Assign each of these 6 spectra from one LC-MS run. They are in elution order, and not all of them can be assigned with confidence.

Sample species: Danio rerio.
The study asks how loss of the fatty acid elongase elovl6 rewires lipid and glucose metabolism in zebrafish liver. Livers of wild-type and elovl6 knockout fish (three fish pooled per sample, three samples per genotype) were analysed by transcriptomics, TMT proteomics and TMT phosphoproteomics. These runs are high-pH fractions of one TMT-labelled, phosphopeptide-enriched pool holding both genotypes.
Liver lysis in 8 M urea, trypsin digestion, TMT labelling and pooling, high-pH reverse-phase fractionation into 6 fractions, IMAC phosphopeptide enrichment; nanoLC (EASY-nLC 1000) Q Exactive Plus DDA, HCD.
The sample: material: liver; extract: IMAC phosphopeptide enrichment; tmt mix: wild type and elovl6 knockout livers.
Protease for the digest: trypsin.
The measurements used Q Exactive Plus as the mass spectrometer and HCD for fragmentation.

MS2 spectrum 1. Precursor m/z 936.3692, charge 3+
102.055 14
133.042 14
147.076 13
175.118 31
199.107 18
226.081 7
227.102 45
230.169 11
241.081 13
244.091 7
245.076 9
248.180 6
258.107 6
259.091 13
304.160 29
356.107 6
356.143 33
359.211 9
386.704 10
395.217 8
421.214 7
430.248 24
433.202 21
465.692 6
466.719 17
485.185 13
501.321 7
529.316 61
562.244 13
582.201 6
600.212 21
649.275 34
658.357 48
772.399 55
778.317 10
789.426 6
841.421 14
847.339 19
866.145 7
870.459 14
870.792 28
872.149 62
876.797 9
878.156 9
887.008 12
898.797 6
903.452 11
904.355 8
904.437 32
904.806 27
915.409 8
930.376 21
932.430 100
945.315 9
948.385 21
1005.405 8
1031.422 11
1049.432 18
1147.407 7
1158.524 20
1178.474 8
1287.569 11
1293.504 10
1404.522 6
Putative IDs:
1. [+229.1629]-EAVENC[+57.0215]PEEEDETTS[+79.9663]ESEEER (99%)
Fragment annotation:
| m/z | ion |
|---|---|
| 175.12 | y1 +R |
| 304.16 | y2 +E |
| 433.20 | y3 +E |
| 562.24 | y4 +E |
| 649.28 | y5 +S |
| 778.32 | y6 +E |
| 945.32 | y7 +S[+79.9663] |
| 1147.41 | y9 +TT |
| 359.21 | b1 +[+229.1629]-E |
| 430.25 | b2 +A |
| 529.32 | b3 +V |
| 658.36 | b4 +E |
| 772.40 | b5 +N |
| 932.43 | b6 +C[+57.0215] |
| 1158.52 | b8 +PE |
| 1287.57 | b9 +E |
| 847.34 | y7-H3PO4 |
| 948.39 | y8-H3PO4 |
| 1049.43 | y9-H3PO4 |
| 1178.47 | y10-H3PO4 |
| 1293.50 | y11-H3PO4 |
| 915.41 | b6-NH3 |
| 501.32 | a3 |
| 904.44 | a6 |
| 199.11 | internal PE-CO |
| 226.08 | internal EN-H2O |
| 227.10 | internal PE |
| 241.08 | internal EE-H2O |
| 244.09 | internal EN |
| 245.08 | internal ED |
| 259.09 | internal EE |
| 356.14 | internal PEE |
| 485.19 | internal PEEE |
| 600.21 | internal PEEED |
| 102.06 | immonium E |
| 133.04 | immonium C(cam) |
| 230.17 | intact tag |

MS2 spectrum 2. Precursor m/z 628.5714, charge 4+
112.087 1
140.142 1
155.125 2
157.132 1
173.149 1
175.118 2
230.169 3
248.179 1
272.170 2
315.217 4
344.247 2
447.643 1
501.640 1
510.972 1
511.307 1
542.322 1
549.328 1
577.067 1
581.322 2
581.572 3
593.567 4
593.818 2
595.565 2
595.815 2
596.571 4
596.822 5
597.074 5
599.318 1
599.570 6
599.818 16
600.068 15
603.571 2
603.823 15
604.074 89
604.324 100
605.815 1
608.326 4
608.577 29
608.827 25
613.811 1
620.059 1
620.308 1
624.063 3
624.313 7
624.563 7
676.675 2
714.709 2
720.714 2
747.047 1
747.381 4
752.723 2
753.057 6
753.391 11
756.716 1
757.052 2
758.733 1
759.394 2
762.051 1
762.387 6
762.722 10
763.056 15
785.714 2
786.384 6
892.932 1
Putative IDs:
1. [+229.1629]-RSS[+79.9663]K[+229.1629]C[+57.0215]C[+57.0215]C[+57.0215]IYEK[+229.1629]PR (40%)
2. [+229.1629]-RS[+79.9663]SK[+229.1629]C[+57.0215]C[+57.0215]C[+57.0215]IYEK[+229.1629]PR (30%)
3. [+229.1629]-RSSK[+229.1629]C[+57.0215]C[+57.0215]C[+57.0215]IY[+79.9663]EK[+229.1629]PR (20%)
Fragment annotation, assuming the first:
| m/z | ion |
|---|---|
| 175.12 | y1 +R |
| 272.17 | y2 +P |
| 315.22 | y3++ +K[+229.1629] |
| 747.38 | b11+++ |
| 542.32 | b3-H3PO4 |
| 892.93 | b10-H3PO4++ |
| 604.07 | precursor-H3PO4++++ |
| 624.06 | precursor-H2O++++ |
| 624.31 | precursor-NH3++++ |
| 112.09 | immonium R-NH3 |
| 230.17 | intact tag |
| 604.32 | precursor-H3PO4++++ 13C |
| 624.56 | precursor-NH3++++ 13C |

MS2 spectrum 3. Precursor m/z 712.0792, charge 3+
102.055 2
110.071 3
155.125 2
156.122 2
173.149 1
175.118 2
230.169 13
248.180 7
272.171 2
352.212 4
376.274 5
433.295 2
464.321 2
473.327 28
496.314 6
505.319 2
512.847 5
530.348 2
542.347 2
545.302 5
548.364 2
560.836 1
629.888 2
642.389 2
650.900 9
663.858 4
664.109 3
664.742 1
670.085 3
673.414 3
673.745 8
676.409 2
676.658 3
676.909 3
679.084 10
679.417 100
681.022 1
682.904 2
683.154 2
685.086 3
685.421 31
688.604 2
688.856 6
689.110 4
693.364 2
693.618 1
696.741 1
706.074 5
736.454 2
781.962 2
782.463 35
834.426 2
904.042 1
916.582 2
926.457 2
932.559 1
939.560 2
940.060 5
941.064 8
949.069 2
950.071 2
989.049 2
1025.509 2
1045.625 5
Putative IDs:
1. [+229.1629]-TK[+229.1629]VEEVRPPS[+79.9663]PK[+229.1629] (99%)
Fragment annotation:
| m/z | ion |
|---|---|
| 376.27 | y1 +K[+229.1629] |
| 473.33 | y2 +P |
| 834.43 | y5 +PPS[+79.9663] |
| 545.30 | y7++ +VR |
| 916.58 | b4 |
| 1045.63 | b5 +E |
| 650.90 | b7++ +VR |
| 542.35 | y3-H3PO4 |
| 736.45 | y5-H3PO4 |
| 496.31 | y7-H3PO4++ |
| 560.84 | y8-H3PO4++ |
| 642.39 | b7-NH3++ |
| 782.46 | b10-H3PO4++ |
| 679.42 | precursor-H3PO4+++ |
| 706.07 | precursor-H2O+++ |
| 102.06 | immonium E |
| 230.17 | intact tag |

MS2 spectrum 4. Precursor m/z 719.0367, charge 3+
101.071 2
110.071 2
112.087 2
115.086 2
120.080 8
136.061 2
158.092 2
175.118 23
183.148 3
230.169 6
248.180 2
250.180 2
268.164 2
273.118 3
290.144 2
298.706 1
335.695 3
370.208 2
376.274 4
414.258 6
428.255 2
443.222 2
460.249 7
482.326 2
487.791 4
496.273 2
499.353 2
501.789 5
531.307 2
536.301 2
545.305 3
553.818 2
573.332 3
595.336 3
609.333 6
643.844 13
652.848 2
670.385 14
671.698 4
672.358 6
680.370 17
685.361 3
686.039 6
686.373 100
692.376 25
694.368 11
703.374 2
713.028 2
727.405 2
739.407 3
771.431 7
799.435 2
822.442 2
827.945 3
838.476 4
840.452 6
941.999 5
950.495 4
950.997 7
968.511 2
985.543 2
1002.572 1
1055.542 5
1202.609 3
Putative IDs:
1. [+229.1629]-LRPC[+57.0215]VFSQS[+79.9663]TPIGLDR (95%)
Fragment annotation:
| m/z | ion |
|---|---|
| 175.12 | y1 +R |
| 290.14 | y2 +D |
| 460.25 | y4 +GL |
| 573.33 | y5 +I |
| 670.39 | y6 +P |
| 335.70 | y6++ |
| 771.43 | y7 +T |
| 499.35 | b2 +[+229.1629]-LR |
| 250.18 | b2++ |
| 298.71 | b3++ +P |
| 428.26 | b5++ +C[+57.0215]V |
| 1002.57 | b6 +F |
| 501.79 | b6++ |
| 545.31 | b7++ +S |
| 609.33 | b8++ +Q |
| 158.09 | y1-NH3 |
| 273.12 | y2-NH3 |
| 443.22 | y4-NH3 |
| 840.45 | y8-H3PO4 |
| 968.51 | y9-H3PO4 |
| 1055.54 | y10-H3PO4 |
| 1202.61 | y11-H3PO4 |
| 482.33 | b2-NH3 |
| 739.41 | b4-NH3 |
| 370.21 | b4-NH3++ |
| 838.48 | b5-NH3 |
| 985.54 | b6-NH3 |
| 536.30 | b7-H2O++ |
| 643.84 | b9-H3PO4++ |
| 694.37 | b10-H3PO4++ |
| 799.44 | b12-H3PO4++ |
| 827.95 | b13-H3PO4++ |
| 942.00 | b15-H3PO4++ |
| 686.37 | precursor-H3PO4+++ |
| 713.03 | precursor-H2O+++ |
| 268.16 | internal PIG |
| 496.27 | internal PIGLD |
| 101.07 | immonium Q |
| 112.09 | immonium R-NH3 |
| 120.08 | immonium F |
| 230.17 | intact tag |

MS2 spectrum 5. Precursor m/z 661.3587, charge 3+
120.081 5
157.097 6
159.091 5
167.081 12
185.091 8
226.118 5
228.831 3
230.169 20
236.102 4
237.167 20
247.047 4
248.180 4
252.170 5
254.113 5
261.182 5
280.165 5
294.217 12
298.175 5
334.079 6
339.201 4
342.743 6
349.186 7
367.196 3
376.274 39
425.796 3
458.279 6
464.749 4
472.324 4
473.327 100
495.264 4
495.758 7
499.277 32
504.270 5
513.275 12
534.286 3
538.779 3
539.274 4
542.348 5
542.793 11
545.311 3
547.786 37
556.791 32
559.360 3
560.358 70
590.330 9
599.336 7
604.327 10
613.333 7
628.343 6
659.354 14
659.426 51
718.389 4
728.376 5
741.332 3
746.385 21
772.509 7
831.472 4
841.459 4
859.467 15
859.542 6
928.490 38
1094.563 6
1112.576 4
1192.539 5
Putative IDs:
1. [+229.1629]-LDSNSLS[+79.9663]PSIVSPK[+229.1629] (99%)
Fragment annotation:
| m/z | ion |
|---|---|
| 376.27 | y1 +K[+229.1629] |
| 473.33 | y2 +P |
| 237.17 | y2++ |
| 560.36 | y3 +S |
| 659.43 | y4 +V |
| 772.51 | y5 +I |
| 859.54 | y6 +S |
| 458.28 | b2 +[+229.1629]-LD |
| 545.31 | b3 +S |
| 659.35 | b4 +N |
| 746.39 | b5 +S |
| 859.47 | b6 +L |
| 542.35 | y3-H2O |
| 728.38 | b5-H2O |
| 841.46 | b6-H2O |
| 928.49 | b7-H3PO4 |
| 1112.58 | b9-H3PO4 |
| 1192.54 | b9-H2O |
| 718.39 | a5 |
| 831.47 | a6 |
| 157.10 | internal PS-CO |
| 167.08 | internal PS-H2O |
| 185.09 | internal PS |
| 280.17 | internal PSI-H2O |
| 298.18 | internal PSI |
| 230.17 | intact tag |

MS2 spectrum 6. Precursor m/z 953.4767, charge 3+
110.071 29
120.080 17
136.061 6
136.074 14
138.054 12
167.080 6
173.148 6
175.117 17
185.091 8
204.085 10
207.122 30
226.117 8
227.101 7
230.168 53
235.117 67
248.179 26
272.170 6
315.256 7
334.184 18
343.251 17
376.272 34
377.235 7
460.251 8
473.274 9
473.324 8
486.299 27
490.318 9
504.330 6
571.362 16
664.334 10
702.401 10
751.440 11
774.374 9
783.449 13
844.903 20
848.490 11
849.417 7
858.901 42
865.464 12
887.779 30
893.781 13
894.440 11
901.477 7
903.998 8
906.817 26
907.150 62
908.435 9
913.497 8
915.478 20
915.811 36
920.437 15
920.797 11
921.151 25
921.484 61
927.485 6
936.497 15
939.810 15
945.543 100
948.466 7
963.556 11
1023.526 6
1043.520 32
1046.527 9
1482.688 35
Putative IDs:
1. [+229.1629]-LLDMYASQSEDPHVPPPVS[+79.9663]PTLR (99%)
Fragment annotation:
| m/z | ion |
|---|---|
| 175.12 | y1 +R |
| 486.30 | y4 +PTL |
| 849.42 | y7 +PVS[+79.9663] |
| 1043.52 | y9 +PP |
| 343.25 | b1 +[+229.1629]-L |
| 571.36 | b3 +LD |
| 702.40 | b4 +M |
| 865.46 | b5 +Y |
| 936.50 | b6 +A |
| 1023.53 | b7 +S |
| 1482.69 | b11 |
| 858.90 | b13++ +PH |
| 908.44 | b14++ +V |
| 751.44 | y7-H3PO4 |
| 848.49 | y8-H3PO4 |
| 945.54 | y9-H3PO4 |
| 473.27 | y9-H3PO4++ |
| 315.26 | a1 |
| 920.80 | precursor-H3PO4+++ |
| 334.18 | internal PHV |
| 110.07 | immonium H |
| 136.07 | immonium Y |
| 230.17 | intact tag |